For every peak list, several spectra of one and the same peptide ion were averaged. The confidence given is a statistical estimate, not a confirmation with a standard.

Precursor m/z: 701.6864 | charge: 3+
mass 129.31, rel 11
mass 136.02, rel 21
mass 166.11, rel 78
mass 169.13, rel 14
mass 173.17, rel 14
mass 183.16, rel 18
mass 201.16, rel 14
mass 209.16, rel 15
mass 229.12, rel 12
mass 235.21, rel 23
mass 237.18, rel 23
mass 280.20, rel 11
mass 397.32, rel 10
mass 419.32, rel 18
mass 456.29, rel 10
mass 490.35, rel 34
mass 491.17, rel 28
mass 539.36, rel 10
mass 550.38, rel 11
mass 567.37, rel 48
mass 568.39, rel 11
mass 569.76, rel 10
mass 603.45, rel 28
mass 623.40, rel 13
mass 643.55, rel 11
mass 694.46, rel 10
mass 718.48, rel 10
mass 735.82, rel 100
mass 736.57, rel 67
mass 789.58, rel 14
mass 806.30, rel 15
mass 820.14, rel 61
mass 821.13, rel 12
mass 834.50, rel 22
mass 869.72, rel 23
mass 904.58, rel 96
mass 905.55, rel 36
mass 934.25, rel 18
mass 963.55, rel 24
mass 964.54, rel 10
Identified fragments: 735.82 [b13(2+)], 904.58 [b8], 166.11 [y1], 820.14 [b15(2+)], 905.55 [b8 M+1], 490.35 [b5], 603.45 [b6], 237.18 [y2], 869.72 [b16(2+)], 934.25 [b17(2+)], 183.16 [a2], 419.32 [b4], 789.58 [b7], 623.40 [b17(3+)], 643.55 [b11(2+)], 569.76 [b10(2+)]
First choice: PIAHAIWDPHFGQPAVEAF (0.99)
Modifications: none
Chemical formula: C101H139N25O25
Monoisotopic mass: 2102.0374 Da
Matched intensity: 57%
Backbone bonds with an ion: 12 of 18
Species: Zea mays

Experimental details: Sample species: Zea mays. Fragment ions were generated by HCD. The fragment scans are low resolution (about ±0.5 m/z).